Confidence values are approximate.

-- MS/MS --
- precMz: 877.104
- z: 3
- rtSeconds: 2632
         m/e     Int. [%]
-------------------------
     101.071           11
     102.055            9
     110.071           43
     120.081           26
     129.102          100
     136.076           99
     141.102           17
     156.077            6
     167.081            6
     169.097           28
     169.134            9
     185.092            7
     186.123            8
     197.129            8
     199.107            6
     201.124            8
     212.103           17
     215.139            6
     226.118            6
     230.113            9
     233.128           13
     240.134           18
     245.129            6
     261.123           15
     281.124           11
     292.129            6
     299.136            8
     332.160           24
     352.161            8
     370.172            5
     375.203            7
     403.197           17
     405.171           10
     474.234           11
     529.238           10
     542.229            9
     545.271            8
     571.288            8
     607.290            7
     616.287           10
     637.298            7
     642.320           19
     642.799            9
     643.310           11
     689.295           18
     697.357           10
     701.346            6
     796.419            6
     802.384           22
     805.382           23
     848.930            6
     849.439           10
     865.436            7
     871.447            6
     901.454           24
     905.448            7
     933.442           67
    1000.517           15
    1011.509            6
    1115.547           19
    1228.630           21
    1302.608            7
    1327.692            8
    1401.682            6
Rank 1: RQEDIYQPNSAVLDVVIFHRDD, very high, 99%
Elemental formula: C115H177N33O38; Bond coverage: 14 of 21; Protein match: Allergen Cr-PI (LOC103514781, A0A1S4EI64); Protein positions: 991-1012; Measured neutral mass: 2628.290 Da; Stretches of unproven order: R1-D4, P8-S10, R20-D22
Marked peaks: 405.171 -> y3+, 542.229 -> y4+, 689.295 -> y5+, 802.384 -> y6+, 901.454 -> y7+, 1000.517 -> y8+, 1115.547 -> y9+, 1228.630 -> y10+, 1327.692 -> y11+, 848.930 -> y15++, 529.238 -> b4+, 642.320 -> b5+, 805.382 -> b6+, 403.197 -> b6++, 933.442 -> b7+, 616.287 -> b10++, 1302.608 -> b11+, 1401.682 -> b12+, 701.346 -> b12++, 607.290 -> b10-H2O++, 642.799 -> b11-H2O++, 905.448 -> b16-H2O++, 212.103 -> internal-PN, 226.118 -> internal-QP, 281.124 -> internal-PNS-H2O, 292.129 -> internal-YQ, 299.136 -> internal-PNS, 370.172 -> internal-PNSA, 101.071 -> immonium Q, 102.055 -> immonium E, 110.071 -> immonium H, 120.081 -> immonium F, 136.076 -> immonium Y, 849.439 -> y15++ M+1

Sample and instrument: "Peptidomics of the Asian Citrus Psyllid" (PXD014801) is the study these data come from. The sample is from Diaphorina citri. The peptides were measured without protease digestion. The peptides were measured on Orbitrap Fusion Lumos.